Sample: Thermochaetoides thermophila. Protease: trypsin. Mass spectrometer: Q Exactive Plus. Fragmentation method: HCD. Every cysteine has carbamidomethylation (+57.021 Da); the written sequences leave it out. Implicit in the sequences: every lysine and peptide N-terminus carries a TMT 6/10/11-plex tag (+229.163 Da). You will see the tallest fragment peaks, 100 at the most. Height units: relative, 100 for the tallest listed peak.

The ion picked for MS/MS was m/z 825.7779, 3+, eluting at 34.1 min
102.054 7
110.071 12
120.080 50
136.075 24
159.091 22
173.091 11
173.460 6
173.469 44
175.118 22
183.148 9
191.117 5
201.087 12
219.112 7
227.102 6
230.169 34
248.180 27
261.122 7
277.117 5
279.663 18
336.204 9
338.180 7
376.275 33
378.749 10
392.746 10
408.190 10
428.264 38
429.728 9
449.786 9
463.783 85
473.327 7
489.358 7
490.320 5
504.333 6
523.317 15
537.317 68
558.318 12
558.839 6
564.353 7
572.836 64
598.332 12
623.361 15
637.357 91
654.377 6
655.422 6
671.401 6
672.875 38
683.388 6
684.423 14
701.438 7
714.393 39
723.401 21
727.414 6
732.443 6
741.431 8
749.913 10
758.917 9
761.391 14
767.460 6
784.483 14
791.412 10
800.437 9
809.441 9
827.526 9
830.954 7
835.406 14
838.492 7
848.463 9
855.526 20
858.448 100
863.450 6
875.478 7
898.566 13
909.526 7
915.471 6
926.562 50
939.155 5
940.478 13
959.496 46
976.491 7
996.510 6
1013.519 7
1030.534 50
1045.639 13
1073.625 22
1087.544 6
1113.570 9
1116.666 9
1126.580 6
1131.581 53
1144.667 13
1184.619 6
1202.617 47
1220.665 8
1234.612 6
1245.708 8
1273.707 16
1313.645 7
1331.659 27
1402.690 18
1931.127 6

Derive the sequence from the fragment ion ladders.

The neutral mass is 2474.312 Da for the 3+ precursor at m/z 825.7779.

y series (read from the C-terminus; start 19.018, water plus a proton):
y1 175.118: +156.100 = R
y2 338.180: +163.062 = Y
y4 598.332: +260.152 = a gap, perhaps F + L/I
y5 761.391: +163.059 = Y
y6 858.448: +97.057 = P
y7 959.496: +101.048 = T
y8 1030.534: +71.038 = A
y9 1131.581: +101.047 = T
y10 1202.617: +71.036 = A
y11 1331.659: +129.042 = E
y12 1402.690: +71.031 = A
From the last y ion up to MH+: 1072.63 = a gap (residues unknown)

b ions read from the N-terminal end; the starting point is a proton (1.007):
b? 558.318: +557.311 = a gap (residues unknown)
b? 671.401: +113.083 = L/I
b? 784.483: +113.082 = L/I
b? 855.526: +71.043 = A
b? 926.562: +71.036 = A
b? 1073.625: +147.063 = F
b? 1144.667: +71.042 = A
b? 1273.707: +129.040 = E

Reading, N- to C-terminus: (557.311 Da)LLAAFAEATATPY(260.152 Da)YR (unresolved stretches are given as masses). Any L could be I.

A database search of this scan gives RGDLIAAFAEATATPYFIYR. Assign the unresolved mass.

The gap of 557.311 is [TMT6plex]-RGD, calculated 557.312.
The gap of 260.152 is FI, calculated 260.152.
The whole peptide comes to 2474.316 Da, against 2474.312 measured.

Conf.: 99%
Identified fragments: {"858.448": "y6", "637.357": "b10^2", "463.783": "b7^2", "537.317": "b8^2", "572.836": "b9^2", "1131.581": "y9", "120.080": "imm. F", "1030.534": "y8", "926.562": "b7", "1202.617": "y10", "959.496": "y7", "714.393": "b12-18^2", "428.264": "b6^2", "672.875": "b11^2", "230.169": "whole tag", "1331.659": "y11", "136.075": "imm. Y", "175.118": "y1", "1073.625": "b8", "723.401": "b12^2", "855.526": "b6", "1402.690": "y12", "279.663": "b3^2", "1273.707": "b10", "784.483": "b5", "761.391": "y5", "1144.667": "b9", "1045.639": "a8", "898.566": "a7", "598.332": "y4", "558.318": "b3", "201.087": "int(AE)", "173.091": "int(AT)", "408.190": "int(PYF)", "749.913": "b13-18^2", "392.746": "b5^2", "827.526": "a6", "1113.570": "y9-18", "758.917": "b13^2", "1116.666": "a9", "336.204": "b4^2", "800.437": "b14-18^2", "429.728": "y6^2", "809.441": "b14^2", "1245.708": "a10", "261.122": "int(PY)", "1313.645": "y11-18", "838.492": "b6-17", "102.054": "imm. E", "909.526": "b7-17", "219.112": "int(AF)", "338.180": "y2", "654.377": "b4-17", "767.460": "b5-17", "671.401": "b4", "191.117": "int(AF-28)"}